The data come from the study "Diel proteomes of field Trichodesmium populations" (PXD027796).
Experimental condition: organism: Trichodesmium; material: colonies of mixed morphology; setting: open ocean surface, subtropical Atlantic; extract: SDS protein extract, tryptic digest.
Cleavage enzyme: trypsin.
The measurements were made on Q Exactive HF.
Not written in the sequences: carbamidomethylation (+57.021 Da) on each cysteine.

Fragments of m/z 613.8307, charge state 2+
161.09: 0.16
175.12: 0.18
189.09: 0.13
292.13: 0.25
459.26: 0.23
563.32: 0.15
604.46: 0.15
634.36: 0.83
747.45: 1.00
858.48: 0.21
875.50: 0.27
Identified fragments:
m/z 175.12: y1
m/z 563.32: y4
m/z 634.36: y5
m/z 747.45: y6
m/z 875.50: y7
m/z 189.09: b2
m/z 858.48: y7-NH3
m/z 161.09: a2
m/z 292.13: internal-YQ
Call: TSYQIAQFLR 0.99
Modified residues: none
Elemental formula: C56H87N15O16
Theoretical neutral mass: 1225.6455 Da
Precursor error: +1.1 ppm
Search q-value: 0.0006
Order taken from the database: T1-S2, Q7-L9